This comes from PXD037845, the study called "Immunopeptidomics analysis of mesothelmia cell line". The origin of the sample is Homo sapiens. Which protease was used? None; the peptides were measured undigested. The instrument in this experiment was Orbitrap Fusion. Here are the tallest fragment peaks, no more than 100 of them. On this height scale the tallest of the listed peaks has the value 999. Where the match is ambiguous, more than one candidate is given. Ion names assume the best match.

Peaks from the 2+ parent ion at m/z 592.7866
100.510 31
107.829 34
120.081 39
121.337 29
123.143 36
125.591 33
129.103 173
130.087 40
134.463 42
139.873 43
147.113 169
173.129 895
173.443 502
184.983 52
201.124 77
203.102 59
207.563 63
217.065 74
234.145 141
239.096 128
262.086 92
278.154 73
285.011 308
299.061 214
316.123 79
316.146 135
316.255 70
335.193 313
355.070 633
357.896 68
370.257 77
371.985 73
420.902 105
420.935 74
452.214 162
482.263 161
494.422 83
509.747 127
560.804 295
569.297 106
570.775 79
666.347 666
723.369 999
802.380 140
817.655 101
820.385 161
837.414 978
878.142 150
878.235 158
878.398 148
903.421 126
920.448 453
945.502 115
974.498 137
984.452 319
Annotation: 723.369 is y7, 837.414 is y8, 173.129 is a2, 666.347 is y6, 920.448 is y9-CH4SO, 984.452 is y9, 335.193 is y3, 129.103 is y1-H2O, 147.113 is y1, 482.263 is y4, 820.385 is y8-NH3, 234.145 is y2, 569.297 is y5, 262.086 is int M(ox)N, 201.124 is b2, 130.087 is y1-NH3, 120.081 is imm(F)
Leading candidate: SLM(ox)NGPSFTSK
How sure: firm
Modified residues: oxidation on M3 | Monoisotopic mass: 1183.5543 Da | Error: +3.6 ppm | Matched intensity: 54% | Backbone bonds with an ion: 9 of 10 | Source protein: Endosome/lysosome-associated apoptosis and autophagy regulator family member 2 (ELAPOR2, A8MWY0) | Position in protein: 697-707 | Protein's organism: Homo sapiens | Order not fixed by the main ion series: S1-L2